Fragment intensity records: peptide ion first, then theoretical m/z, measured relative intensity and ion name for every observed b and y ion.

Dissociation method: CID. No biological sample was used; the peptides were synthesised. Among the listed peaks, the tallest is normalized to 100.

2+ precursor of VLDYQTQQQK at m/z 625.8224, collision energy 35
213.16,15[b2] 275.17,7[y2] 328.19,30[b3] 380.70,2[y6++] 403.23,18[y3] 462.23,5[y7++]
491.25,14[b4] 519.75,26[y8++] 531.29,23[y4] 576.29,22[y9++] 619.31,9[b5] 632.34,42[y5]
720.36,12[b6] 760.39,43[y6] 848.41,16[b7] 923.46,43[y7] 976.47,12[b8] 1038.49,100[y8]
1104.53,14[b9] 1151.57,2[y9]

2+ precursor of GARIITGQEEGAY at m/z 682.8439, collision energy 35
253.12,6[y2] 285.17,4[b3] 310.14,6[y3] 398.25,12[b4] 399.24,1[b8++] 439.18,10[y4]
463.76,3[b9++] 511.34,47[b5] 528.28,9[b10++] 556.79,22[b11++] 568.22,37[y5] 592.31,100[b12++]
612.38,31[b6] 618.81,19[y11++] 654.33,4[y12++] 669.40,16[b7] 696.28,3[y6] 753.30,13[y7]
797.46,24[b8] 854.35,38[y8] 926.51,19[b9] 967.44,6[y9] 1055.55,24[b10] 1080.52,4[y10]
1112.57,7[b11] 1183.61,10[b12]

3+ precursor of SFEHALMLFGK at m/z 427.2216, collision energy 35
204.13,2[y2] 232.65,5[y4++] 235.11,11[b2] 298.17,6[y5++] 343.17,8[b6++] 351.20,17[y3]
354.71,1[y6++] 390.23,2[y7++] 408.69,5[b7++] 458.76,3[y8++] 464.29,23[y4] 465.23,10[b8++]
501.21,2[b4] 523.28,100[y9++] 572.25,2[b5] 595.33,21[y5] 596.81,18[y10++] 685.33,8[b6]
708.41,2[y6] 779.45,3[y7] 816.37,5[b7]

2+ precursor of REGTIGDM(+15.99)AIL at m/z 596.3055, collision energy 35
245.19,3[y2] 438.70,2[b8++] 444.22,2[b4] 463.26,1[y4] 474.22,32[b9++] 530.76,100[b10++]
557.30,6[b5] 578.29,9[y5] 635.31,2[y6] 729.35,2[b7] 876.39,2[b8] 947.43,26[b9]
1060.51,4[b10]

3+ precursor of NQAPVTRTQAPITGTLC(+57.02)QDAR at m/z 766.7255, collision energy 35
243.11,6[b2] 246.16,2[y2] 314.15,9[b3] 361.18,1[y3] 489.24,2[y4] 498.76,2[b9++]
511.24,3[y9++] 534.28,6[b10++] 582.81,2[b11++] 616.31,26[y11++] 639.35,8[b12++] 649.27,12[y5]
651.83,4[y12++] 689.88,15[b13++] 718.39,5[b14++] 825.45,9[b16++] 844.43,2[y15++] 863.40,5[y7]
894.95,1[y16++] 905.47,2[b17++] 920.43,12[y8] 969.50,2[b18++] 993.02,100[y18++] 996.52,5[b9]
1021.47,9[y9] 1027.01,5[b19++] 1028.53,49[y19++] 1062.53,3[b20++] 1067.56,15[b10] 1134.56,1[y10]
1231.61,8[y11] 1277.70,2[b12]

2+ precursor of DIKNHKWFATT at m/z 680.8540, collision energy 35
221.11,1[y2] 357.21,2[b3] 439.22,2[y4] 461.75,1[b7++] 471.26,5[b4] 502.75,2[y8++]
535.28,16[b8++] 566.80,16[y9++] 570.80,48[b9++] 608.32,13[b5] 621.32,100[b10++] 623.34,38[y10++]
625.30,9[y5] 736.41,12[b6] 753.39,9[y6] 890.45,11[y7] 922.49,7[b7] 1004.49,15[y8]
1069.56,6[b8] 1132.59,2[y9] 1140.59,7[b9]

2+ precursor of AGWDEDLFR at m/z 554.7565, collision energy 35
175.12,5[y1] 315.15,13[b3] 322.19,23[y2] 430.17,15[b4] 435.27,20[y3] 490.73,100[y7++]
519.24,9[y8++] 550.30,3[y4] 674.24,5[b6] 679.34,40[y5] 787.33,10[b7] 794.37,73[y6]
934.39,8[b8] 980.45,6[y7] 1037.47,4[y8]

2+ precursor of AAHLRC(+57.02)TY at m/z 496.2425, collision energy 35
182.08,2[y1] 280.14,10[b3] 283.13,2[y2] 355.18,2[b6++] 393.22,4[b4] 405.71,21[b7++]
425.21,100[y6++] 443.16,5[y3] 460.72,8[y7++] 549.33,5[b5] 599.26,13[y4] 709.36,2[b6]
712.34,18[y5] 810.40,2[b7] 849.40,4[y6]

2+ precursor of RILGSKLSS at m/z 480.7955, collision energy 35
193.08,15[y2] 270.19,12[b2] 306.17,4[y3] 328.22,4[b6++] 383.28,12[b3] 384.76,100[b7++]
428.27,62[b8++] 434.26,4[y4] 440.30,17[b4] 527.33,27[b5] 578.31,4[y6] 655.42,77[b6]
691.40,4[y7] 768.51,40[b7] 804.48,4[y8]